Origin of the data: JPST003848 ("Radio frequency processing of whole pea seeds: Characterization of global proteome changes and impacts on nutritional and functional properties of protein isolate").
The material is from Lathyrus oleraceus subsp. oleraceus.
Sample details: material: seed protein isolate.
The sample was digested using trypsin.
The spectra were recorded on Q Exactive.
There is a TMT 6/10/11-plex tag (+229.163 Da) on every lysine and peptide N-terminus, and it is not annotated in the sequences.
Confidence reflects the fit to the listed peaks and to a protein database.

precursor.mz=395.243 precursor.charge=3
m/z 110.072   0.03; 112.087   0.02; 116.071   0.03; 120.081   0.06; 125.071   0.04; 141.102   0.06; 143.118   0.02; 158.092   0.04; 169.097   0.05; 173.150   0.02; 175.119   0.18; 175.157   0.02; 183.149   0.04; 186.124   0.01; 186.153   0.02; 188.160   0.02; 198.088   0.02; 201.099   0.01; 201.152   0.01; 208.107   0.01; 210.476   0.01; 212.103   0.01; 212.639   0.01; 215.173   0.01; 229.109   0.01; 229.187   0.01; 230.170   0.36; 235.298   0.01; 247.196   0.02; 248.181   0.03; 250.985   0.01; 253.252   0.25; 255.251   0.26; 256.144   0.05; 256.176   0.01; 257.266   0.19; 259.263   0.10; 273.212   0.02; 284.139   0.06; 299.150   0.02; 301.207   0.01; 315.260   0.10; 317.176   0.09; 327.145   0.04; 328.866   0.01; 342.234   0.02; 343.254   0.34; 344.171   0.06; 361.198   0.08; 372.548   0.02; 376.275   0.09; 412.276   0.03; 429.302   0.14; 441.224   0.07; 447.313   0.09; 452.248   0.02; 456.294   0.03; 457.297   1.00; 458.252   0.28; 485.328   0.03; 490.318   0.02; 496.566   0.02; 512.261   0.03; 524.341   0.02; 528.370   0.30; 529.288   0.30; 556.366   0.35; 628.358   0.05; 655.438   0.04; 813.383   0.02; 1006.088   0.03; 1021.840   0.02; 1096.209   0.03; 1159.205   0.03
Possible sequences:
1. LNVVAPWR - firm
Formula: C53[13C]4H91N14[15N]O12 | Monoisotopic mass: 1182.7076 Da | Share of listed intensity explained: 66% | Bonds covered: 7 of 7 | From protein: argininosuccinate synthase (KIW84_054050, A0A9D4WWL8) | Location: 219-226 | Protein's organism: Pisum sativum
Ions assigned: y1 = 175.119 | y2 = 361.198 | y3 = 458.252 | y4 = 529.288 | y5 = 628.358 | b1 = 343.254 | b2 = 457.297 | b3 = 556.366 | b4 = 655.438 | y1-NH3 = 158.092 | y2-NH3 = 344.171 | y3-NH3 = 441.224 | y4-NH3 = 512.261 | a1 = 315.260 | a2 = 429.302 | a3 = 528.370 | AP-CO internal = 141.102 | AP internal = 169.097 | PW-CO internal = 256.144 | PW internal = 284.139 | Imm-R-NH3 = 112.087 | cleaved tag = 230.170